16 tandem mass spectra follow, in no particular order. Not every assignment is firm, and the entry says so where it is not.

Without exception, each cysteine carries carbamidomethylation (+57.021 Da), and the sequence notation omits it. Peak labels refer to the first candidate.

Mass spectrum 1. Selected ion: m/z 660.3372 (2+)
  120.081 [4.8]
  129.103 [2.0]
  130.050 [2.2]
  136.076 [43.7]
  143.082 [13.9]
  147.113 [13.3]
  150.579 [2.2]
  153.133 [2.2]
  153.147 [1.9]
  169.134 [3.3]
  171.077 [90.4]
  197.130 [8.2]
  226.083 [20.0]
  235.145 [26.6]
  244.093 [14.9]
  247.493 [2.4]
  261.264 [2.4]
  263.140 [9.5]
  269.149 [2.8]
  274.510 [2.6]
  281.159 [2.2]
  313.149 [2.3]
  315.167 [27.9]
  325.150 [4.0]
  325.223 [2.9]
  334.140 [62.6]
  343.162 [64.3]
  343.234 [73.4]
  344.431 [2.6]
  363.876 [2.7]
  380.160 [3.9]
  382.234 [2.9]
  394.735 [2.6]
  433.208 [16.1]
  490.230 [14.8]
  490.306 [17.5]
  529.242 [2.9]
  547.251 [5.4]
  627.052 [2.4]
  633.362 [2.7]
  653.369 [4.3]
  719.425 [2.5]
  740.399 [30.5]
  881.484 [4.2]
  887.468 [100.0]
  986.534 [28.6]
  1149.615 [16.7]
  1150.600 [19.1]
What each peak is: -
Suggested sequence: unassigned

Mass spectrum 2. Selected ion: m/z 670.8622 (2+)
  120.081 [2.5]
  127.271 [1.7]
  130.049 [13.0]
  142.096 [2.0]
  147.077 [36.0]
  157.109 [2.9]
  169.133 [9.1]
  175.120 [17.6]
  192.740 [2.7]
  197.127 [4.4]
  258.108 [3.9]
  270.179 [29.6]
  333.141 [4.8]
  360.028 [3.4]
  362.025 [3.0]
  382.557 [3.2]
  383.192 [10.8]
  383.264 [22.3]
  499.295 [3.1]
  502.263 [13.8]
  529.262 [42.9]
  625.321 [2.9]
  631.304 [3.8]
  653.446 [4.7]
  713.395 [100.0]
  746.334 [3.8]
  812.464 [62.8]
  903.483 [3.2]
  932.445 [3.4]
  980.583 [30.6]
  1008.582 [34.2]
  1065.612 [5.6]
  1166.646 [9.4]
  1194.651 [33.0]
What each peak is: -
Suggested sequence: no reliable match

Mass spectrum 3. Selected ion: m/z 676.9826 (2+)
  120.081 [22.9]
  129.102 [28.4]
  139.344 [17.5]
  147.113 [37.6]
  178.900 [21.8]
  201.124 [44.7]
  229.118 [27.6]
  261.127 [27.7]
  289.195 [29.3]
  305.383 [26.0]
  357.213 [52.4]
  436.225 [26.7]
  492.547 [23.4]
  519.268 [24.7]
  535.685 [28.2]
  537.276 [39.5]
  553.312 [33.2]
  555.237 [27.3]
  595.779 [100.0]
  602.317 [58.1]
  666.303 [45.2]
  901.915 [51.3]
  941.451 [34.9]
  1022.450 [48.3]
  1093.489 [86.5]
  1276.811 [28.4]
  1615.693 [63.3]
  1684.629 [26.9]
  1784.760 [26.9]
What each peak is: -
Suggested sequence: none found

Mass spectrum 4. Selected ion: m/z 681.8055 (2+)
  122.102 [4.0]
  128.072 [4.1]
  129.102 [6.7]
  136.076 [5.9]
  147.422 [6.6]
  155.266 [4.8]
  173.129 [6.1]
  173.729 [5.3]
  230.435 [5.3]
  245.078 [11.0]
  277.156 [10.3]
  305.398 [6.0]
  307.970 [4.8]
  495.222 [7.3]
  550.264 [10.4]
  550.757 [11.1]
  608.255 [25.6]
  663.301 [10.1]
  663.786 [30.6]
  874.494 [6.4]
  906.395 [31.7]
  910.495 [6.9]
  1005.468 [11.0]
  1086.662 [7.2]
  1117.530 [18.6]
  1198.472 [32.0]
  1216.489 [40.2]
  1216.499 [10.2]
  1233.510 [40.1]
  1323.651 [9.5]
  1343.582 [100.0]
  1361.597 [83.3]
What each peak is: -
Suggested sequence: no confident match

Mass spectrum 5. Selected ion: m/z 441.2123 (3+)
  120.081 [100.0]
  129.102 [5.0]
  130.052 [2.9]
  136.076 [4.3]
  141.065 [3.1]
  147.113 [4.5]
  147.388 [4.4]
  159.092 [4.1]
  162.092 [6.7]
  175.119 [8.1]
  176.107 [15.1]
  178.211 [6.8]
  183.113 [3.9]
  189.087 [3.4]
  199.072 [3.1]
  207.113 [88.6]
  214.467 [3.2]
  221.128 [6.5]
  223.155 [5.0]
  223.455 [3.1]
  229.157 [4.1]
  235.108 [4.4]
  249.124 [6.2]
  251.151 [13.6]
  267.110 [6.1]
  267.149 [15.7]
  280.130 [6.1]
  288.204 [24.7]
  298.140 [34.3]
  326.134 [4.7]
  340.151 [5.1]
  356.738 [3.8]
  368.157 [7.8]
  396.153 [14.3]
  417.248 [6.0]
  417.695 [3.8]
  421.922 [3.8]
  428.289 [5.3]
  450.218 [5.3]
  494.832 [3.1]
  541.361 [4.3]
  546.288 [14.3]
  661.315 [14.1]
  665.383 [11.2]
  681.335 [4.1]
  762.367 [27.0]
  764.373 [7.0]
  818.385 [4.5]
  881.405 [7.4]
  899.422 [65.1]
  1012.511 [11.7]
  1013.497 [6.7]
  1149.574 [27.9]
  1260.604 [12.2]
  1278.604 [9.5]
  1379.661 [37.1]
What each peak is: -
Suggested sequence: no peptide assigned

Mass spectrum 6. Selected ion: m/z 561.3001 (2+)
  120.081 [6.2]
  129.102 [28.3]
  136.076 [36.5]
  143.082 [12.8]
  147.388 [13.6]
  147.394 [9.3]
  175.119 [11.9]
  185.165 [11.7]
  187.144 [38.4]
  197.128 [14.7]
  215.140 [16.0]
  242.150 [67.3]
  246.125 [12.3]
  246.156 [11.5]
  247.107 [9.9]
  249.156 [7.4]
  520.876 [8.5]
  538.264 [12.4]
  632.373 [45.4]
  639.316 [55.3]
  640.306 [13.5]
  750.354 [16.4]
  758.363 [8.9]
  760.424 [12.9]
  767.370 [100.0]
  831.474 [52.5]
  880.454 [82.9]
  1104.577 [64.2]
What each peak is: 136.076 -> Y immonium, 143.082 -> b2, 175.119 -> y1, 242.150 -> b3, 246.156 -> y2, 538.264 -> y4, 639.316 -> y5, 767.370 -> y6, 880.454 -> y7
Suggested sequence: AAVLQTYEAR
Confidence: very high

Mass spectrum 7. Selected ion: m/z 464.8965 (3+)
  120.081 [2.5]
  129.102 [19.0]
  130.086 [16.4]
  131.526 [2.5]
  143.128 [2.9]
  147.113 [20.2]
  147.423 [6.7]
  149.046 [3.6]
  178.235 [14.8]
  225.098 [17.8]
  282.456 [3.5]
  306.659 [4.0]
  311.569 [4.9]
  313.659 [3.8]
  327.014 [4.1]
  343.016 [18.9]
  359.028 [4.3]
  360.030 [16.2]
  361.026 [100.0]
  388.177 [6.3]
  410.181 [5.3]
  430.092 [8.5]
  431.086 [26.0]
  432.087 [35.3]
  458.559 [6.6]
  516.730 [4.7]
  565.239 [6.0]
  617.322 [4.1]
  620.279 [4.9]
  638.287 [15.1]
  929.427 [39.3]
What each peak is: -
Suggested sequence: no confident match

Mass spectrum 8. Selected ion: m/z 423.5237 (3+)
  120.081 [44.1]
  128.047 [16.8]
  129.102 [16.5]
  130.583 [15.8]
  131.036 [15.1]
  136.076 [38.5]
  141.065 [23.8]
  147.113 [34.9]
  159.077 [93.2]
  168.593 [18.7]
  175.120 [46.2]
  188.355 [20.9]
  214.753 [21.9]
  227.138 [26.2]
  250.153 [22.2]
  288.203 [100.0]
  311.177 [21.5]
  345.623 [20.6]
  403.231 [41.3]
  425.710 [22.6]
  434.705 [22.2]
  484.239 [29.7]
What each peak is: -
Suggested sequence: unassigned

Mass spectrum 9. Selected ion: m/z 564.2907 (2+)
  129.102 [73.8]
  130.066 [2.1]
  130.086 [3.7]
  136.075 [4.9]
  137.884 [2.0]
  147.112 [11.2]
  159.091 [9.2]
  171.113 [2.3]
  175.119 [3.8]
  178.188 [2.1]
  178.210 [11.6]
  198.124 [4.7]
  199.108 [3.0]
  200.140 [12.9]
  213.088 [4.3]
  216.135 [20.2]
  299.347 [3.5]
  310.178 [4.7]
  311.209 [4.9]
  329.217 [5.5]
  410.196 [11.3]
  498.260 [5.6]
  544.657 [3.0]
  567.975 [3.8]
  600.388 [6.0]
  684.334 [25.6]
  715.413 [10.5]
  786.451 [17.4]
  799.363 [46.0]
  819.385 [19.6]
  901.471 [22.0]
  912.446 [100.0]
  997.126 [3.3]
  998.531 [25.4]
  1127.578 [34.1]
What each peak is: 129.102 -> y1-18, 130.086 -> y1-17, 136.075 -> Y immonium, 147.112 -> y1, 159.091 -> W immonium, 198.124 -> b2-18, 199.108 -> b2-17, 216.135 -> b2, 310.178 -> y2, 311.209 -> b3-18, 329.217 -> b3, 498.260 -> y4, 684.334 -> y5, 799.363 -> y6, 912.446 -> y7, 1127.578 -> precursor
Suggested sequence: SKLDWSTYK
Confidence: high

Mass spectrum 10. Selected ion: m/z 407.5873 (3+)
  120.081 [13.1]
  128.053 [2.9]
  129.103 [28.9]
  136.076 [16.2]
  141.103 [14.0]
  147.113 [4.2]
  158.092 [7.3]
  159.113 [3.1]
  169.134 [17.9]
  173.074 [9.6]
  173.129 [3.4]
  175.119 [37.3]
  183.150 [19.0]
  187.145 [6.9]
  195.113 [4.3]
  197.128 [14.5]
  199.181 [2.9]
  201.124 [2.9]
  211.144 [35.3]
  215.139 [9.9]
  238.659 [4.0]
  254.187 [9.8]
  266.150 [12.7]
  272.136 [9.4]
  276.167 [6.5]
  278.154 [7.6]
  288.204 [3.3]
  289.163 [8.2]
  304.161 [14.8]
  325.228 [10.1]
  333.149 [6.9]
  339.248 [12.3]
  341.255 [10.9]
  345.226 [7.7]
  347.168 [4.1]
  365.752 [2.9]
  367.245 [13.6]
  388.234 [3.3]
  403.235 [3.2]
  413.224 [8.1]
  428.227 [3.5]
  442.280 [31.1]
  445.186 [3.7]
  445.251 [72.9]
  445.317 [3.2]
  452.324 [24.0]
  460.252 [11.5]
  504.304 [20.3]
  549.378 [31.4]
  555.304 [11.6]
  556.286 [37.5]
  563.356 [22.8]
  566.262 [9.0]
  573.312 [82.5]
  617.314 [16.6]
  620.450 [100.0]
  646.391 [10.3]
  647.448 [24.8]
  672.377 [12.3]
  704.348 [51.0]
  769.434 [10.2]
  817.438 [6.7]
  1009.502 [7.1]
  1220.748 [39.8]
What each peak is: -
Suggested sequence: unknown

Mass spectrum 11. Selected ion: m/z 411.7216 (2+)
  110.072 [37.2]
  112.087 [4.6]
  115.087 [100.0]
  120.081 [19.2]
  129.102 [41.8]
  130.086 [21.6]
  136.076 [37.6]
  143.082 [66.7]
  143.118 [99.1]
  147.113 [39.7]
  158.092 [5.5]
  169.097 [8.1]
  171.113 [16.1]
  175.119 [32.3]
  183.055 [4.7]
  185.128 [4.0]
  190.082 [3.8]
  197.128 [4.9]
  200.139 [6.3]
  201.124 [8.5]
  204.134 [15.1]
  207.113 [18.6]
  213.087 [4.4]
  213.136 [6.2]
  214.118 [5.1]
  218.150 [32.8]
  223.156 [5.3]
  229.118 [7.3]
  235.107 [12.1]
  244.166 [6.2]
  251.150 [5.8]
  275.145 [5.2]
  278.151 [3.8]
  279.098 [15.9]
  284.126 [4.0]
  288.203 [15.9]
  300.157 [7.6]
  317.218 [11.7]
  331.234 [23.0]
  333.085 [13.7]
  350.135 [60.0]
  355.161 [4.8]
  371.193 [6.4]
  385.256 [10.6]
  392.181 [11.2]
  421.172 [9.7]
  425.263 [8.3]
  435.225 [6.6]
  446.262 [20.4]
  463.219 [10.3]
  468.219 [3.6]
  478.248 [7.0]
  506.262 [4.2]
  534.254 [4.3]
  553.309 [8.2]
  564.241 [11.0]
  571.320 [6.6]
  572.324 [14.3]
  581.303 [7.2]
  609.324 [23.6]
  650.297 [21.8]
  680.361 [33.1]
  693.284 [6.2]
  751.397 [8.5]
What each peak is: 115.087 -> a2, 129.102 -> y1-18, 130.086 -> y1-17, 136.076 -> Y immonium, 143.082 -> b2, 147.113 -> y1, 200.139 -> y2-18, 201.124 -> y2-17, 214.118 -> b3, 218.150 -> y2, 300.157 -> internal DLA, 331.234 -> y3, 350.135 -> internal AYD, 392.181 -> internal YDL, 421.172 -> internal AAYD, 446.262 -> y4, 463.219 -> internal AYDL, 609.324 -> y5, 680.361 -> y6, 751.397 -> y7
Suggested sequence: AAAYDLAK
Confidence: very high

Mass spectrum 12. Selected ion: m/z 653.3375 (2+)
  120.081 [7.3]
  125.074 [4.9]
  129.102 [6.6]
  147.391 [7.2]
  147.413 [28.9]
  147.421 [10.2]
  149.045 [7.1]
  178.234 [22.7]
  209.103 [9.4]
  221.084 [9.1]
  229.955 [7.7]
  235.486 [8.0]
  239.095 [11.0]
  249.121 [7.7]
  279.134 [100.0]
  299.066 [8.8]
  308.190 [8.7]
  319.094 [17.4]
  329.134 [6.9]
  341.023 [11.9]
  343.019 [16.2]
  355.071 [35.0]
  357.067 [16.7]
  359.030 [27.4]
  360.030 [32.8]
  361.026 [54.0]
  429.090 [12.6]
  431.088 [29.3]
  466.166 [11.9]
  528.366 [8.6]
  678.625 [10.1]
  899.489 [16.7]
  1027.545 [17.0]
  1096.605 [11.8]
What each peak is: -
Suggested sequence: unassigned

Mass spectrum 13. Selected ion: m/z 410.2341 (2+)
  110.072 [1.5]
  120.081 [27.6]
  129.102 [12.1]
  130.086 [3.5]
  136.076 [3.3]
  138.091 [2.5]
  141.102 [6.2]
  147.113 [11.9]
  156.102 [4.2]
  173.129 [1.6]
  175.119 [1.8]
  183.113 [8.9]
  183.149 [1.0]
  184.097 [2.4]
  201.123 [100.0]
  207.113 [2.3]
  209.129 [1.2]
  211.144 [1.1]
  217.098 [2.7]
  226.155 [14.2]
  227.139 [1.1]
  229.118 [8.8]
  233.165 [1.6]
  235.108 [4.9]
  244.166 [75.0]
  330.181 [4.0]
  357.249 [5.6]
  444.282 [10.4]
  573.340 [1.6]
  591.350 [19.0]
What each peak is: 120.081 -> F immonium, 129.102 -> y1-18, 130.086 -> y1-17, 147.113 -> y1, 183.149 -> internal LP-28, 201.123 -> a2, 207.113 -> internal FS-28, 211.144 -> internal LP, 217.098 -> internal FS-18, 226.155 -> y2-18, 227.139 -> y2-17, 229.118 -> b2, 235.108 -> internal FS, 244.166 -> y2, 357.249 -> y3, 444.282 -> y4, 573.340 -> y5-18, 591.350 -> y5
Suggested sequence: DLFSLPK
Confidence: high

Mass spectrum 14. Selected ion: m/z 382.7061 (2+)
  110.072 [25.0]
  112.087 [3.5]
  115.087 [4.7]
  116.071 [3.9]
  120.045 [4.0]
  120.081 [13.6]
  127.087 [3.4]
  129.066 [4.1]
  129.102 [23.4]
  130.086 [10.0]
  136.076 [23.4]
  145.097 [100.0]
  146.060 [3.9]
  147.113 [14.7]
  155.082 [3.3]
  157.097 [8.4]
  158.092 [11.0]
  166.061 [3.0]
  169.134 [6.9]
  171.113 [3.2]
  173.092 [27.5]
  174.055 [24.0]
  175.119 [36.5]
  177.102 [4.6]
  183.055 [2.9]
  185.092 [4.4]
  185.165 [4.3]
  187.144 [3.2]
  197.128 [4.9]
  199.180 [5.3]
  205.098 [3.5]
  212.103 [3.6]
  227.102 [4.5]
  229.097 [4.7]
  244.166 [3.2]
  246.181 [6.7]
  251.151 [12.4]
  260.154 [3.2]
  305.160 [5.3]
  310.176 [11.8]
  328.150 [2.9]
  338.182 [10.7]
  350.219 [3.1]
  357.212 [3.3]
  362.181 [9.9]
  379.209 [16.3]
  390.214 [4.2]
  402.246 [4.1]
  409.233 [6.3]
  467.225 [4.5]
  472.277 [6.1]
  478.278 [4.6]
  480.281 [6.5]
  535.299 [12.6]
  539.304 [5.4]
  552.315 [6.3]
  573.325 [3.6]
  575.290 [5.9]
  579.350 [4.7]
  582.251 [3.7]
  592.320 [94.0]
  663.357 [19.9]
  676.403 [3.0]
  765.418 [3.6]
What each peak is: 112.087 -> R-17 immonium, 120.081 -> F immonium, 129.066 -> internal AG, 129.102 -> internal GV-28, 145.097 -> a2, 155.082 -> b2-18, 157.097 -> internal GV, 158.092 -> y1-17, 173.092 -> b2, 175.119 -> y1, 177.102 -> internal GF-28, 205.098 -> internal GF, 212.103 -> b3-18, 305.160 -> y2-17, 362.181 -> y3-17, 379.209 -> y3, 478.278 -> y4, 535.299 -> y5, 575.290 -> y6-17, 592.320 -> y6, 663.357 -> y7
Suggested sequence: TAGGVGFR
Confidence: high

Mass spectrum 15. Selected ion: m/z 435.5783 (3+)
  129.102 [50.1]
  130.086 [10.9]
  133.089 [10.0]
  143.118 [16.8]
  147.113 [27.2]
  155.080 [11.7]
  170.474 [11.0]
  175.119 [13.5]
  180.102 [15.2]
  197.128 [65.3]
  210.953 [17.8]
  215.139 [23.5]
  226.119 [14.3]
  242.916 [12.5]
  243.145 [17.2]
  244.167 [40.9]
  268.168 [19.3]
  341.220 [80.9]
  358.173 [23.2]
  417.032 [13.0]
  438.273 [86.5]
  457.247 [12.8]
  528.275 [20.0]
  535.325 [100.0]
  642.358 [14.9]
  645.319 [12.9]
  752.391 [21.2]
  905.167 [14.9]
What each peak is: 129.102 -> y1-18, 130.086 -> y1-17, 147.113 -> y1, 215.139 -> a2, 243.145 -> internal NK, 244.167 -> y2, 268.168 -> y5^2+, 341.220 -> y3, 358.173 -> internal NKD, 438.273 -> y4, 535.325 -> y5, 752.391 -> b7-18
Suggested sequence: ELAVNKDPPPPK
Confidence: high

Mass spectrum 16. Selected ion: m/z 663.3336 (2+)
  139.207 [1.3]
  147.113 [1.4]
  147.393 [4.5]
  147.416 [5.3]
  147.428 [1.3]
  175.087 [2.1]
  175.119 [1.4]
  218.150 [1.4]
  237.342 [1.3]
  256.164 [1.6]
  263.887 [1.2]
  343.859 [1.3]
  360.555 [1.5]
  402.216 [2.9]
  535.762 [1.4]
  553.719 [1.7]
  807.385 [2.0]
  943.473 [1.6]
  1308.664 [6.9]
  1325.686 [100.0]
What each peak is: -
Suggested sequence: none found

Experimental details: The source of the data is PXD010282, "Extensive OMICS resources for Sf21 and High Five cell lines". Species listed for the study: Spodoptera frugiperda and Trichoplusia ni. Digestion was done with trypsin. Note that fragments of known charge are reported as if singly charged.